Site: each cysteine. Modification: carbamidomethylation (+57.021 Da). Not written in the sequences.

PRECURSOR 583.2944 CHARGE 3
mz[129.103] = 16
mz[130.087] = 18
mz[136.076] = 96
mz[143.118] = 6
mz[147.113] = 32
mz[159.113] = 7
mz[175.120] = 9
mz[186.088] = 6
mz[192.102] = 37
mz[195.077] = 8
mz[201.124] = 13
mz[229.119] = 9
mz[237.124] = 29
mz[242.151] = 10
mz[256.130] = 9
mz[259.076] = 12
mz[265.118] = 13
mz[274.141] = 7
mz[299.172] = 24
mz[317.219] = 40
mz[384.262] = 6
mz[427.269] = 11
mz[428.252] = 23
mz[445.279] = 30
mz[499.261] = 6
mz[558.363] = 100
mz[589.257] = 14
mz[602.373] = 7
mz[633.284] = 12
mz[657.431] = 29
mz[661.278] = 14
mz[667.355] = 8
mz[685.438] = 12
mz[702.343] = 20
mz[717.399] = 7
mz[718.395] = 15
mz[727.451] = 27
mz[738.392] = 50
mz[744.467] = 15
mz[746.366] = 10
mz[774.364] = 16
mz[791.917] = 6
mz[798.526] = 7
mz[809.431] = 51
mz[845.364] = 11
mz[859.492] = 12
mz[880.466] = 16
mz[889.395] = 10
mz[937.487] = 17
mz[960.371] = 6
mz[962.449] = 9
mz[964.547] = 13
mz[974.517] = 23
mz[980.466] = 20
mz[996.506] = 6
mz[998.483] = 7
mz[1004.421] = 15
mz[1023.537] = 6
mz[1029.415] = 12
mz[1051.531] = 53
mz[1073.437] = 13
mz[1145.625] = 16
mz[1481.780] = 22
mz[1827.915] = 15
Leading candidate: none found

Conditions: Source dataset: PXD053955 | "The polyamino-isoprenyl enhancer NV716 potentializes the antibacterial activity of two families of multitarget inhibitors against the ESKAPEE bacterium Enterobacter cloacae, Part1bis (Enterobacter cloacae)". Species of origin: Enterobacter cloacae. The sample: strain: ATCC 23355; material: cell lysate; extract: streptavidin enrichment of click-labelled proteins. The peptides result from digestion with trypsin. The measurements were made on Q Exactive Plus. The software merged each recognised isotope cluster into one peak at charge 1.